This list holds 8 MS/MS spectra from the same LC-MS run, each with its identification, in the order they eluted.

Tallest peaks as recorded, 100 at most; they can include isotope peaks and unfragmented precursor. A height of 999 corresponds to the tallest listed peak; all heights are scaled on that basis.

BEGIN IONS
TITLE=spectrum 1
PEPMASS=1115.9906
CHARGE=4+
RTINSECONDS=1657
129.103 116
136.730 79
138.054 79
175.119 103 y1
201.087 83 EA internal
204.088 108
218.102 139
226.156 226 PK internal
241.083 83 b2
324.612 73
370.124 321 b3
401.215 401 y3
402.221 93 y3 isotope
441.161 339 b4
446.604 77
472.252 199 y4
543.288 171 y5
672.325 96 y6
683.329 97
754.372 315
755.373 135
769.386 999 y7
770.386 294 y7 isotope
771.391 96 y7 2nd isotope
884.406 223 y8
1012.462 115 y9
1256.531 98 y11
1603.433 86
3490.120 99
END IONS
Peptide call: [Gln->pyro-Glu]-QEEAAPKQEEAAPKQEQEREQGSEQEEQDEQDPEAAPER
Reliability: 90%
Precursor mass error: -1.4 ppm | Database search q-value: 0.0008 | Observed mass: 4459.933 Da

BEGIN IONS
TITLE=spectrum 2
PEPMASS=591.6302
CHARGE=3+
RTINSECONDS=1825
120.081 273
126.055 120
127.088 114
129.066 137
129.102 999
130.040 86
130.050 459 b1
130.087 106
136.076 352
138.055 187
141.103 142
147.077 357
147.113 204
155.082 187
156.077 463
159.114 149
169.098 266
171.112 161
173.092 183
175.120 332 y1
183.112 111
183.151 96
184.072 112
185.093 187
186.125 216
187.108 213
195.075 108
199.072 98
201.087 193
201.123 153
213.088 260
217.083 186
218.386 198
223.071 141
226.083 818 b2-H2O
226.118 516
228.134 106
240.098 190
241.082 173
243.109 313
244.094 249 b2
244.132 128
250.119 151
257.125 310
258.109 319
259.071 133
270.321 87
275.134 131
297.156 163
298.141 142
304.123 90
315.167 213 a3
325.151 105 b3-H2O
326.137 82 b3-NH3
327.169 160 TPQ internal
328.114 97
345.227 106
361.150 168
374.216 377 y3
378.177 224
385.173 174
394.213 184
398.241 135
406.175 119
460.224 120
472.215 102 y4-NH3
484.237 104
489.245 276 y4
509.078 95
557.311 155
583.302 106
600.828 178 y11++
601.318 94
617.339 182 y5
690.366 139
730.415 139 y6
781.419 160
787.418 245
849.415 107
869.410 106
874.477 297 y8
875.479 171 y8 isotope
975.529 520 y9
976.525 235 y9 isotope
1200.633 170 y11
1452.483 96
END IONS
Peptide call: [Acetyl]-SNVETPQTGSLKDQAR
Reliability: 99%
Precursor mass error: -0.7 ppm | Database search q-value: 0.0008 | Observed mass: 1771.869 Da

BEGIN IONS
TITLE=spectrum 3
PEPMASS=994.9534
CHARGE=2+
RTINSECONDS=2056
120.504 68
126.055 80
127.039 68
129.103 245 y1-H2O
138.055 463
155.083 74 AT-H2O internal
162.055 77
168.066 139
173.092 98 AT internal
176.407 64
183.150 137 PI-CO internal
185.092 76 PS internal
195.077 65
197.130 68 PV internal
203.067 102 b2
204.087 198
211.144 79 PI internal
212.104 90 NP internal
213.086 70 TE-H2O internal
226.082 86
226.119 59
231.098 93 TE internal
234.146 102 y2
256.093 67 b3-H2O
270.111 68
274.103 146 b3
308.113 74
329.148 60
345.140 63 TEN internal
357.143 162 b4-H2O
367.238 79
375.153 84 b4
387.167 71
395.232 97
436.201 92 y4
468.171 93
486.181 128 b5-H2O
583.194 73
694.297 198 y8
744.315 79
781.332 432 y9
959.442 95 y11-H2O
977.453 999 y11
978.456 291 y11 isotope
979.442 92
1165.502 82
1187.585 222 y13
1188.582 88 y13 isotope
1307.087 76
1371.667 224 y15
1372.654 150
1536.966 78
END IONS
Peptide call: SDATENPSPIPVSGGGSSDSK
Reliability: 99%
Precursor mass error: -2.4 ppm | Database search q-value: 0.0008 | Observed mass: 1987.892 Da

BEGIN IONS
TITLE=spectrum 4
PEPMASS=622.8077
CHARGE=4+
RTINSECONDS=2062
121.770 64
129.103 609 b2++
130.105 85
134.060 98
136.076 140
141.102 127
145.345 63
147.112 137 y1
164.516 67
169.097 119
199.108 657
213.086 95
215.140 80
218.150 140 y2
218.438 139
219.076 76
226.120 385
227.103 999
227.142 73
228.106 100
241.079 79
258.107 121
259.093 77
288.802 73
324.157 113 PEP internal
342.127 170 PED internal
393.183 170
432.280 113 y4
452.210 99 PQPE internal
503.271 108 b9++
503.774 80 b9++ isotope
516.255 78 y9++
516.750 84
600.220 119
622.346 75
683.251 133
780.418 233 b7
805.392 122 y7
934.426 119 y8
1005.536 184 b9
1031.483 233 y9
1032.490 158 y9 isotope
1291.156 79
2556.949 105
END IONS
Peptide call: KKEPEPAPQPEPEPEDEETIAK
Reliability: 90%
Precursor mass error: +0.0 ppm | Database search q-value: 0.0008 | Observed mass: 2487.202 Da

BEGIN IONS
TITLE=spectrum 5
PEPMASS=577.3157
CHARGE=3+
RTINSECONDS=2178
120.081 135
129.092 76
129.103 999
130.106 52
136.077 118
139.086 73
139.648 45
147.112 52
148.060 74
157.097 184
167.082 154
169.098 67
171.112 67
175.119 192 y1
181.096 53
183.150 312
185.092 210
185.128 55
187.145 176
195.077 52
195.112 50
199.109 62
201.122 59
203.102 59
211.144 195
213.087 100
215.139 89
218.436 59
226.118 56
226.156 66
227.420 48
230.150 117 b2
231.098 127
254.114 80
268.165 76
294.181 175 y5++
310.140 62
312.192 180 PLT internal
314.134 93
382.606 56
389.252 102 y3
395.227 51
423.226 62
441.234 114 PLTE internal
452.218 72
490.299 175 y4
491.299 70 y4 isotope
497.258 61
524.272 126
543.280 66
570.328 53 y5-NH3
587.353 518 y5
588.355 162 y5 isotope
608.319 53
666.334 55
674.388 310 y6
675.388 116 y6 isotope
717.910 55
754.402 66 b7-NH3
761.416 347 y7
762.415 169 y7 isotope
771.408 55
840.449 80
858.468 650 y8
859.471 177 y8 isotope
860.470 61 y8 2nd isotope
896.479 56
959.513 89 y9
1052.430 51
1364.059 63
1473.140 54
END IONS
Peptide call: TKPLTETTPSSPTITR
Reliability: 98%
Precursor mass error: -0.3 ppm | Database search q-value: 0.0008 | Observed mass: 1728.925 Da

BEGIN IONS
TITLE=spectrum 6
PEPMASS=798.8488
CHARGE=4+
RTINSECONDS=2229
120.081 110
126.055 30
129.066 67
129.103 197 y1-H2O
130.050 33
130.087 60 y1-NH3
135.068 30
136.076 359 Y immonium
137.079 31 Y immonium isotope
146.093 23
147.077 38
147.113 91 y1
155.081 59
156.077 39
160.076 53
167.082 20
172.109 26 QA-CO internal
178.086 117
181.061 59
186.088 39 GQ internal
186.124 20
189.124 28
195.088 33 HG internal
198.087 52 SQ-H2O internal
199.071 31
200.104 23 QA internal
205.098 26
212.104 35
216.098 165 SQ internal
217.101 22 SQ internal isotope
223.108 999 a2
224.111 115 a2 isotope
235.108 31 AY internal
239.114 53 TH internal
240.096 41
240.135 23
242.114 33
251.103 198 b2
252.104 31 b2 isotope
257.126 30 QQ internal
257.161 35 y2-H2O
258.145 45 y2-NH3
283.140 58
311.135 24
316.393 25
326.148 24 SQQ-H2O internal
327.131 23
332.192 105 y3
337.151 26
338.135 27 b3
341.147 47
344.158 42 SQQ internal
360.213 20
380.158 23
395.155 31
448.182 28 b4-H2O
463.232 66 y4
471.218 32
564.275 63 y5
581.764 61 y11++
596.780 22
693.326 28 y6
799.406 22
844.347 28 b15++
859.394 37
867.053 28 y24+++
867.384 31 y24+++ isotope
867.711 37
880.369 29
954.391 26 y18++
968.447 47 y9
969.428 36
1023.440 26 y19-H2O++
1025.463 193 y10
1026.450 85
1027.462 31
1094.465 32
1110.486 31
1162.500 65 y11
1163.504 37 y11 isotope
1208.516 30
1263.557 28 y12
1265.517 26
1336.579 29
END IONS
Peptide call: SYSQQAYDSVRGETDNQTHGSSTETMGQK
Reliability: 99%
Precursor mass error: -1.2 ppm | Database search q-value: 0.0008 | Observed mass: 3191.366 Da

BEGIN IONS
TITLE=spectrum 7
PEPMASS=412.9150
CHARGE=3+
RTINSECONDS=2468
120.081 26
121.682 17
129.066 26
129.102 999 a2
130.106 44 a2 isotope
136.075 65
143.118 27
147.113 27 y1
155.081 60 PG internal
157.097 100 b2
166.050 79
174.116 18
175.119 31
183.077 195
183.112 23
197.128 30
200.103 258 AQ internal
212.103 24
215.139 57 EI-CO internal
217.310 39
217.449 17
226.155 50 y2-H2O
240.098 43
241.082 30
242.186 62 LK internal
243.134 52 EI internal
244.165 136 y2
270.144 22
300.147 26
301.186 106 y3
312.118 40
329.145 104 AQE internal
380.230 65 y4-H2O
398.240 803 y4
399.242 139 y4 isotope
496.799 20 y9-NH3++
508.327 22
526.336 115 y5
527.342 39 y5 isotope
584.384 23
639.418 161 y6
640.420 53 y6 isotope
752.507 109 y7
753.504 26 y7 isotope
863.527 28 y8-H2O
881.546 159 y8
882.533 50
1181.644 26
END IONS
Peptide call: GVAQEILKPGPK
Reliability: 99%
Precursor mass error: -0.5 ppm | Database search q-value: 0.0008 | Observed mass: 1235.723 Da

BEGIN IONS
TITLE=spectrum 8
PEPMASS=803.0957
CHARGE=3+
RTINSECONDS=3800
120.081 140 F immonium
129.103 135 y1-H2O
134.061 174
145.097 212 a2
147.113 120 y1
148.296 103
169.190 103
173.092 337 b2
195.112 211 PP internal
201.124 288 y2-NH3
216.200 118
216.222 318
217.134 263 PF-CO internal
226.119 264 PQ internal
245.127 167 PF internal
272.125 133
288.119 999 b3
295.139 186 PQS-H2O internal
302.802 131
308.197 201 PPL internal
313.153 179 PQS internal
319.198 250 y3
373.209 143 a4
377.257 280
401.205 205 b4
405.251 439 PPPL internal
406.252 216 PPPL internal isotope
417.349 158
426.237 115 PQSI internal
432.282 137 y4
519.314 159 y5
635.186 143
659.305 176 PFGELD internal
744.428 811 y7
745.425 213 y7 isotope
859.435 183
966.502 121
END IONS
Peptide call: TADIISPPPLPFGELDPQSITAK
Reliability: 90%
Precursor mass error: -1.2 ppm | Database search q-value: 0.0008 | Observed mass: 2406.265 Da

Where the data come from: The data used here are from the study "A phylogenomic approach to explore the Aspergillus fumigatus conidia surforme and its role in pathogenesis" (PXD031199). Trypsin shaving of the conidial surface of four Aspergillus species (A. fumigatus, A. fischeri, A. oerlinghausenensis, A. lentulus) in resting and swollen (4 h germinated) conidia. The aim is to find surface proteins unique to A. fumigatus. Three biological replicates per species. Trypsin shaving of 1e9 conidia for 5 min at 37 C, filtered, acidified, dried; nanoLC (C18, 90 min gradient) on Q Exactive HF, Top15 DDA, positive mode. Sample details: material: conidial surface peptides (trypsin shaving); medium: potato dextrose agar. Proteins were subjected to digestion with trypsin. Instrument: Q Exactive HF.